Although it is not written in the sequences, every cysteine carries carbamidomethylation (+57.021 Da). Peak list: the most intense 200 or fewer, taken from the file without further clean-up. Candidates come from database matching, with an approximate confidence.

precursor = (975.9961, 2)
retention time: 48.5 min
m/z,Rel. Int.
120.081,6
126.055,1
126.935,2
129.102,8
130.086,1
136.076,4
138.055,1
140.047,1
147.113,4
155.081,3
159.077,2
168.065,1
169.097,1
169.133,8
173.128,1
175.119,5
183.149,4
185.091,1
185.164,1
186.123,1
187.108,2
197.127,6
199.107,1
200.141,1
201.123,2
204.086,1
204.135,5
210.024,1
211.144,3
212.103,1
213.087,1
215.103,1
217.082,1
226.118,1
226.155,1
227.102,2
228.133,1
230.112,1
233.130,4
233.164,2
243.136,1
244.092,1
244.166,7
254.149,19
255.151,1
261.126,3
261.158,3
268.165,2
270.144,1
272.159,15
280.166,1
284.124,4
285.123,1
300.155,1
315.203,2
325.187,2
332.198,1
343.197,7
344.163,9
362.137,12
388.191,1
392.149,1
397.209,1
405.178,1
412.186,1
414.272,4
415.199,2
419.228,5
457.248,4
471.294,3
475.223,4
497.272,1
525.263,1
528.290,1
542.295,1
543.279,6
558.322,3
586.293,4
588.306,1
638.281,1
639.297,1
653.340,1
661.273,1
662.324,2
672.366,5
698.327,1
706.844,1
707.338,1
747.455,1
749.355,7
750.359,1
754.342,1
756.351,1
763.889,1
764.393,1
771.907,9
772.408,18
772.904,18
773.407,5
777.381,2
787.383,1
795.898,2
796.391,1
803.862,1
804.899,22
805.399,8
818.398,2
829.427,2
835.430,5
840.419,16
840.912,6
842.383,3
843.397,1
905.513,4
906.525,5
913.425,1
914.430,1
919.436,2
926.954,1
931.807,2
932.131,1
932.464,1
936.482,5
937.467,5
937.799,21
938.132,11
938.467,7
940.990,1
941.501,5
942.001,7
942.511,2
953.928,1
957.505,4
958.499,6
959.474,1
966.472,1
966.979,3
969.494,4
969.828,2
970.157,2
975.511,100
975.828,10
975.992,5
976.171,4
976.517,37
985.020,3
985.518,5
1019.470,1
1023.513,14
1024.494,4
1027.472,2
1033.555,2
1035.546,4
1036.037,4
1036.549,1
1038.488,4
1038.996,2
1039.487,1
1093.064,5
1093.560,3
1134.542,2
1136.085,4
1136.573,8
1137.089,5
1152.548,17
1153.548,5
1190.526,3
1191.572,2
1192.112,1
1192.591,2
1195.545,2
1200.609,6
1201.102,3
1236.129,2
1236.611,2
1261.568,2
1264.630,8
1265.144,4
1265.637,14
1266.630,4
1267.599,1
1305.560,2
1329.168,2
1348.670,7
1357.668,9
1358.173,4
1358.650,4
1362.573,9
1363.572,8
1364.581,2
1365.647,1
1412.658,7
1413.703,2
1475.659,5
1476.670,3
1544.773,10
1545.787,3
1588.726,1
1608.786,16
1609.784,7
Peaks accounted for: {"147.113": "y(1)+ +K", "204.135": "y(2)+ +G", "414.272": "y(4)+ +PL", "471.294": "y(5)+ +G", "558.322": "y(6)+ +S", "672.366": "y(7)+ +N", "835.430": "y(8)+ +Y", "936.482": "y(9)+ +T", "1023.513": "y(10)+ +S", "1152.548": "y(11)+ +E", "1265.637": "y(12)+ +I", "1412.658": "y(13)+ +M(ox)", "706.844": "y(13)++", "1608.786": "y(15)+ +PV", "804.899": "y(15)++", "840.419": "y(16)++ +A", "159.077": "b(2)+ +AS", "272.159": "b(3)+ +I", "343.197": "b(4)+ +A", "129.102": "y(1)-H2O+", "130.086": "y(1)-NH3+", "186.123": "y(2)-H2O+", "187.108": "y(2)-NH3+", "818.398": "y(8)-NH3+", "919.436": "y(9)-NH3+", "1134.542": "y(11)-H2O+", "1348.670": "y(13)-CH4SO+", "698.327": "y(13)-NH3++", "772.904": "y(15)-CH4SO++", "795.898": "y(15)-H2O++", "254.149": "b(3)-H2O+", "325.187": "b(4)-H2O+", "244.166": "a(3)+", "315.203": "a(4)+", "966.979": "parent-H2O++", "975.992": "parent++", "268.165": "int(APV)", "344.163": "int(PVM(ox))", "415.199": "int(APVM(ox))", "457.248": "int(PVM(ox)I)", "586.293": "int(PVM(ox)IE)", "136.076": "imm(Y)", "255.151": "b(3)-H2O+ M+1", "773.407": "y(15)-CH4SO++ M+1", "805.399": "y(15)++ M+1", "1153.548": "y(11)+ M+1", "1266.630": "y(12)+ M+1", "1609.784": "y(15)+ M+1"}
Possible peptides:
1. ASIAPVM(ox)IESTYNSGPLGK (prob. 99%)
PTMs: oxidation on M7
Chemical formula: C85H139N21O29S
Theoretical neutral mass: 1949.9768 Da
Precursor error: +0.4 ppm
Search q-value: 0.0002
Stretches of unproven order: A1-S2, P5-V6, P16-L17

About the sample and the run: Enzyme used for proteolysis: trypsin. MS/MS fragmentation: HCD.